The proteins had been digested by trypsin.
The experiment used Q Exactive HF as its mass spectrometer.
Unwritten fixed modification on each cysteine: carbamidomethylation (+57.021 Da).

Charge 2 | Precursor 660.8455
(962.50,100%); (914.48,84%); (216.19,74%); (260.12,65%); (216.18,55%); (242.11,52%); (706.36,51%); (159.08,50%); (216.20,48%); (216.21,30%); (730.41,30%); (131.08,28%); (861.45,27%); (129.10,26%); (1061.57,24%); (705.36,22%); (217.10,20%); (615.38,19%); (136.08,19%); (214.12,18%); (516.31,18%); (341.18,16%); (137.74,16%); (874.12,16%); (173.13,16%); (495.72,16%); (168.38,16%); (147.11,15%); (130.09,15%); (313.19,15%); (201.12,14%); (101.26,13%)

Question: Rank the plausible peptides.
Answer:
* TGTVTMDVAQAVK (prob. 99%)

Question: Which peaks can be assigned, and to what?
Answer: 129.10: y1-H2O, 130.09: y1-NH3, 131.08: a2, 147.11: y1, 159.08: b2, 173.13: internal-TV-CO, 201.12: internal-TV, 242.11: b3-H2O, 260.12: b3, 341.18: b4-H2O, 516.31: y5, 615.38: y6, 730.41: y7, 861.45: y8, 962.50: y9, 1061.57: y10

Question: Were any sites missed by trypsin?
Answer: Missed sites: 0.

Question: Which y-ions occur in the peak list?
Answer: y1, y5, y6, y7, y8, y9 and y10.

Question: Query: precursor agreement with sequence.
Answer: That is an error of +0.7 ppm, since the calculated m/z is 660.8450.